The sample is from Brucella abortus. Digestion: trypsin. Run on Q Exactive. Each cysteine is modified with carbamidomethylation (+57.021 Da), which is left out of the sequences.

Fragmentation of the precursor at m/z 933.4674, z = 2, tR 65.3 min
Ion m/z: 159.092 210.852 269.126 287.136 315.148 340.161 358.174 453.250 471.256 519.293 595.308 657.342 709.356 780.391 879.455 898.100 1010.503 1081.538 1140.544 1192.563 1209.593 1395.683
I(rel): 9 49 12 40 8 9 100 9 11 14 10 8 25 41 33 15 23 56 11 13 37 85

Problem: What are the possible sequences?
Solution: ASQAIWQAMVANGDIYK
Confidence: almost certain

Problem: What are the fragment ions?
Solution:
imm(W) 159.092
b(3)-H2O 269.126
b(3) 287.136
internal WQ 315.148
b(4)-H2O 340.161
b(4) 358.174
b(5)-H2O 453.250
b(5) 471.256
y(5) 595.308
b(6) 657.342
y(6) 709.356
y(7) 780.391
y(8) 879.455
y(9) 1010.503
y(10) 1081.538
b(11)-NH3 1140.544
y(11)-NH3 1192.563
y(11) 1209.593
y(12) 1395.683

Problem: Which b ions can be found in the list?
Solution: b3, b4, b5 and b6.

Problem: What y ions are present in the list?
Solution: y5, y6, y7, y8, y9, y10, y11 and y12.

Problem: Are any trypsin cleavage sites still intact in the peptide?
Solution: No, none.